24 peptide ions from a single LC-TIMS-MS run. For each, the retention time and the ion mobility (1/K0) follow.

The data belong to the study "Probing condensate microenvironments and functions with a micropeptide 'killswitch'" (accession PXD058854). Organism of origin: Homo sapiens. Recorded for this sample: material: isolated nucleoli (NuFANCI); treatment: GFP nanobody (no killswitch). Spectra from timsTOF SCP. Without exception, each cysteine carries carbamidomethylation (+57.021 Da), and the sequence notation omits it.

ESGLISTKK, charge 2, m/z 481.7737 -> 1/K0 0.813, RT 13.0 min
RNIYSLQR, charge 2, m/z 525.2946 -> 1/K0 0.858, RT 18.1 min
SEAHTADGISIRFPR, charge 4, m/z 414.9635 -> 1/K0 0.770, RT 30.6 min
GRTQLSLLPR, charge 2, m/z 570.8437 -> 1/K0 0.925, RT 29.0 min
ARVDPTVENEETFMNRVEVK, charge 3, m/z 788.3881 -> 1/K0 0.986, RT 33.8 min
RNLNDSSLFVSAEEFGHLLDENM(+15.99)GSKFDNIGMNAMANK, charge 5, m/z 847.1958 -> 1/K0 1.048, RT 59.2 min
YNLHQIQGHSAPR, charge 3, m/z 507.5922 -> 1/K0 0.828, RT 16.7 min
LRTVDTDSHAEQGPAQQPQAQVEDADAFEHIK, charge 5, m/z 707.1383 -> 1/K0 0.959, RT 30.1 min
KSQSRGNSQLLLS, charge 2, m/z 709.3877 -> 1/K0 0.994, RT 21.0 min
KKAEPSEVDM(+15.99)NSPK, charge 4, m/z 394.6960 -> 1/K0 0.737, RT 11.1 min
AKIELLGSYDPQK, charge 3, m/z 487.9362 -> 1/K0 0.777, RT 32.5 min
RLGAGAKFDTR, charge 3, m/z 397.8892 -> 1/K0 0.732, RT 14.2 min
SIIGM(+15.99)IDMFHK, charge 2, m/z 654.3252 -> 1/K0 0.963, RT 41.1 min
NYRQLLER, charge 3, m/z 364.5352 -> 1/K0 0.694, RT 21.4 min
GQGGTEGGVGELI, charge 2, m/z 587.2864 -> 1/K0 0.857, RT 37.8 min
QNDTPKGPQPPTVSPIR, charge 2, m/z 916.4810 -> 1/K0 1.110, RT 25.7 min
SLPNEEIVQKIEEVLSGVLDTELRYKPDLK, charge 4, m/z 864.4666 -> 1/K0 1.049, RT 63.8 min
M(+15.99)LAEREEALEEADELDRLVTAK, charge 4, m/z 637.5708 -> 1/K0 0.865, RT 43.6 min
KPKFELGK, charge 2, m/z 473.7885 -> 1/K0 0.797, RT 14.9 min
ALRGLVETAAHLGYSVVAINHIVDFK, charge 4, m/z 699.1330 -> 1/K0 0.972, RT 57.6 min
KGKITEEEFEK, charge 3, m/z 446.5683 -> 1/K0 0.768, RT 14.2 min
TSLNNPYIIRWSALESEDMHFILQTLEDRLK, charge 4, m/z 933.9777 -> 1/K0 1.117, RT 63.1 min
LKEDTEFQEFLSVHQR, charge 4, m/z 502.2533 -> 1/K0 0.777, RT 37.5 min
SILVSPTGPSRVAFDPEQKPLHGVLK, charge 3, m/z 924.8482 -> 1/K0 1.063, RT 38.7 min